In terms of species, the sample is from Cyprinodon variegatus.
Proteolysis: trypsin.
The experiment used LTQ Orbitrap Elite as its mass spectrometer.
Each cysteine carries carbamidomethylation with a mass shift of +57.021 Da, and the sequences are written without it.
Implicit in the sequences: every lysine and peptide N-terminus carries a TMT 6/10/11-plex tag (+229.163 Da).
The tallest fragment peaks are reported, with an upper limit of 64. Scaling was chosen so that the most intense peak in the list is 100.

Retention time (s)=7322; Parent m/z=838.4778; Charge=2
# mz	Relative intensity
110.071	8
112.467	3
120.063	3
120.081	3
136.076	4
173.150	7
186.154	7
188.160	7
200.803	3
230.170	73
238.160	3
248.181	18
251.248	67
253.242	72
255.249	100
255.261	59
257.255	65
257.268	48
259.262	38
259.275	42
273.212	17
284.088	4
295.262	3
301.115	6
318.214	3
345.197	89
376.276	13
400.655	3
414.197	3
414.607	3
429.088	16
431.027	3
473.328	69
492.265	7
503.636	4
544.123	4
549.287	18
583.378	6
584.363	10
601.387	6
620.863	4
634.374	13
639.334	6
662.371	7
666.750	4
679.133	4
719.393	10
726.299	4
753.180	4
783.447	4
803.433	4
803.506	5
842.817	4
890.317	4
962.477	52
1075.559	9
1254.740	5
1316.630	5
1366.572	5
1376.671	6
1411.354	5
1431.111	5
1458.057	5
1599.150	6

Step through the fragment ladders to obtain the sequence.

The precursor ion at m/z 838.4778 carries charge 2+, so its neutral mass is 1674.941 Da.

y ions in order from the C-terminus, measured from water plus a proton (19.018):
y1 376.276: +357.258 = K(+229.16)
y2 473.328: +97.052 = P
y3 601.387: +128.059 = Q
From the last y ion up to MH+: 1074.56 = an unread stretch

b series, N-terminal residue first, counted from a proton (1.007):
b1 345.197: +344.190 = perhaps D, after taking off the terminal +229.16
b2 492.265: +147.068 = F
b3 549.287: +57.022 = G
b4 662.371: +113.084 = L/I
b5 719.393: +57.022 = G
b7 962.477: +243.084 = perhaps D + Q, or E + N, or G + W (order unknown)
b8 1075.559: +113.082 = L/I
Step from the last b ion to MH+ less water: 582.38 = an unread stretch

The steps fix <gap 344.190>FGLG<gap 243.084>LQPK, where a mass stands for residues that they leave open. I and L are not distinguished.

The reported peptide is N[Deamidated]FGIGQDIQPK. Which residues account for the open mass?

344.190 = [TMT6plex]-N[Deamidated] (calculated 344.190)
243.084 = QD (calculated 243.086)
Whole peptide: calculated 1674.935 Da, measured 1674.941.

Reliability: very high
Explained peaks: b1 = 345.197; tag ion = 230.170; y2 = 473.328; b7 = 962.477; b3 = 549.287; a4 = 634.374; y1 = 376.276; y3-NH3 = 584.363; b5 = 719.393; b8 = 1075.559; b2 = 492.265; b4 = 662.371; y3-H2O = 583.378; y3 = 601.387; internal-GQD = 301.115; internal-IGQD = 414.197; imm F = 120.081